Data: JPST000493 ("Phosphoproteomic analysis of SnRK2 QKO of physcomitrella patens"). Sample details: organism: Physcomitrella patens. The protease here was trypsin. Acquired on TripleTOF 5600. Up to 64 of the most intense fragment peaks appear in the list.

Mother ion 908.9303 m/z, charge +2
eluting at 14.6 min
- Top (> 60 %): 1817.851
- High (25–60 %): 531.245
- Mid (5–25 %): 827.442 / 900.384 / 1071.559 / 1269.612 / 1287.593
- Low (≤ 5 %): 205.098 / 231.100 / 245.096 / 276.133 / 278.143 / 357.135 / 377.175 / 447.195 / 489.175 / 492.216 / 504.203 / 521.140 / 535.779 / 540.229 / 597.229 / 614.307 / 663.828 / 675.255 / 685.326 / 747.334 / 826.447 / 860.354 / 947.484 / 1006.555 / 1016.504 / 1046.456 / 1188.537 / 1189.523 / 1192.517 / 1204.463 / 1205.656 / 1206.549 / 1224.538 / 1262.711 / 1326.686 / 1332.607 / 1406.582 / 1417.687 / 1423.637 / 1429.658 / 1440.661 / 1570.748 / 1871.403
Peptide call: FGATDGPTPM(ox)PVVPGSDR
Confidence: 90%
Mods: oxidation on M10 | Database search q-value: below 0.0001 | Neutral mass: 1815.846 Da | Order not fixed by the main ion series: F1-G2, G6-T8, P9-M10, P11-V13, P14-G15, S16-R18
Peak assignments:
y5: 531.245
y8: 826.447
y10^2+: 535.779
b2: 205.098
b3: 276.133
b4: 377.175
b5: 492.216
b8: 747.334
b15: 1440.661
y14-17: 1423.637